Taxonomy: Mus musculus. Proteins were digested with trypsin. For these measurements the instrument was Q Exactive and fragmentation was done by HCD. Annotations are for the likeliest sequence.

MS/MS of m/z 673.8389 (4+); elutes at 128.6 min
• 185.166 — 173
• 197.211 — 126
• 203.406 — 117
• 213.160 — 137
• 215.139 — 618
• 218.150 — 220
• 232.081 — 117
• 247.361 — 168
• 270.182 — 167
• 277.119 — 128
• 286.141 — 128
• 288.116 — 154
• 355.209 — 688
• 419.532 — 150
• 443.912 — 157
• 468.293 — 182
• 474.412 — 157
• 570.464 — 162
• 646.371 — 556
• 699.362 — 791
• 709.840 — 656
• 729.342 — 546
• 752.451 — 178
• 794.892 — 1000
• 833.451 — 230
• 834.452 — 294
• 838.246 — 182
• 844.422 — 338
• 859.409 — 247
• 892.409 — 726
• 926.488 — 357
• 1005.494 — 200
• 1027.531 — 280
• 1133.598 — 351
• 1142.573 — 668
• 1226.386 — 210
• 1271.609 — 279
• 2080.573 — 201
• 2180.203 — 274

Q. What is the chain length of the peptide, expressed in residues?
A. A total of 24 residues.

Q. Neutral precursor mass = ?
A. 2691.326 Da [(m/z − 1.00728) × 4].

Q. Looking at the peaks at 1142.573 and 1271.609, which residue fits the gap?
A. It works out to 129.036, which fits glutamate (E) (residue mass 129.043).

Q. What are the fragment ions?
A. 185.166 is internal LV-CO; 213.160 is internal LV; 218.150 is y2; 270.182 is internal LVG; 277.119 is internal FE; 355.209 is y3; 468.293 is y4; 699.362 is y6; 709.840 is y12 2+; 729.342 is b7; 794.892 is y14 2+; 844.422 is y15 2+; 892.409 is b8; 926.488 is y8; 1005.494 is b9; 1027.531 is y9; 1142.573 is y10; 1271.609 is y11

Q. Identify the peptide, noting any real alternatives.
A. LQEASEAYLVGLFEDTNLC[Carbamidomethyl]AIHAK
P(correct): 0.99

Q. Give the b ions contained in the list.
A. b7, b8 and b9.

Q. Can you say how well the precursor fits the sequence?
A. Calculated m/z 673.8376 implies an error of +1.9 ppm.

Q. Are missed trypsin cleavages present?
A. None present.